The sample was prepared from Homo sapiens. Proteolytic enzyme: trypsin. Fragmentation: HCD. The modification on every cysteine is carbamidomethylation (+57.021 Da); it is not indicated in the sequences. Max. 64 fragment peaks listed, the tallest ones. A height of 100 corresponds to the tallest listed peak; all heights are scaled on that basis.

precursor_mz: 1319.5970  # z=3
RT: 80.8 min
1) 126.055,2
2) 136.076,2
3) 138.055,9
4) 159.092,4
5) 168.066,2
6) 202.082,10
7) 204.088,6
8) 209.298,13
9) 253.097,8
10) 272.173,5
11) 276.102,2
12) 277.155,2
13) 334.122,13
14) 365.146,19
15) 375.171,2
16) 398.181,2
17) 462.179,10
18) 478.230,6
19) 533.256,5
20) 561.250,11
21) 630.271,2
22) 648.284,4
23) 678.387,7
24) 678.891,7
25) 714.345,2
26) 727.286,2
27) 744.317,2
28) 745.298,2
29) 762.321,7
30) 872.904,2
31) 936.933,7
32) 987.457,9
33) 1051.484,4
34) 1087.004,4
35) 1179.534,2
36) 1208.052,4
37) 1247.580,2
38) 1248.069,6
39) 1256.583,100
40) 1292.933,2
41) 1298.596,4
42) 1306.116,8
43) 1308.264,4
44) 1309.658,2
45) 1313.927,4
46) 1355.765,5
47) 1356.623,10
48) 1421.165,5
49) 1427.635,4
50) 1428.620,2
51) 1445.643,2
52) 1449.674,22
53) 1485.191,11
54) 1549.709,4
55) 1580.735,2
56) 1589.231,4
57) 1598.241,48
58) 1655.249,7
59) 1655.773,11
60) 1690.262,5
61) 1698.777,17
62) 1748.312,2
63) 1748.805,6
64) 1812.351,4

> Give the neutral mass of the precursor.
3955.769 Da. Working: subtract the proton mass 1.00728 from the m/z, then multiply by 3.

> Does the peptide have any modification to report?
Yes, this peptide has oxidation on M2.

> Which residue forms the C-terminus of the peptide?
R = arginine.

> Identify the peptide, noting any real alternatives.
{"WM[Oxidation]QVSNPEAGETVPGGQAQTGASTESGRQEWSSTHPR": "99%"}

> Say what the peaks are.
y2 +PR at 272.173 | y12²⁺ at 714.345 | y15²⁺ +STE at 872.904 | y17²⁺ +GA at 936.933 | y18²⁺ +T at 987.457 | y19²⁺ +Q at 1051.484 | y20²⁺ +A at 1087.004 | y22²⁺ +GQ at 1179.534 | y23²⁺ +G at 1208.052 | y24²⁺ +P at 1256.583 | y25²⁺ +V at 1306.116 | y27²⁺ +ET at 1421.165 | y28²⁺ +G at 1449.674 | y29²⁺ +A at 1485.191 | y30²⁺ +E at 1549.709 | y31²⁺ +P at 1598.241 | y32²⁺ +N at 1655.249 | y33²⁺ +S at 1698.777 | y34²⁺ +V at 1748.312 | y35²⁺ +Q at 1812.351 | b2 +WM[Oxidation] at 334.122 | b3 +Q at 462.179 | b4 +V at 561.250 | b5 +S at 648.284 | b6 +N at 762.321 | b13 at 1445.643 | y24-H2O²⁺ at 1247.580 | y24-NH3²⁺ at 1248.069 | y31-H2O²⁺ at 1589.231 | y33-NH3²⁺ at 1690.262 | b3-CH4SO at 398.181 | b5-H2O at 630.271 | b6-H2O at 744.317 | b6-NH3 at 745.298 | b13-H2O at 1427.635 | b13-NH3 at 1428.620 | a4 at 533.256 | p-NH3³⁺ at 1313.927 | int(SN) at 202.082 | int(M[Oxidation]Q) at 276.102 | int(M[Oxidation]QV) at 375.171 | imm(W) at 159.092 | y34²⁺ M+1 at 1748.805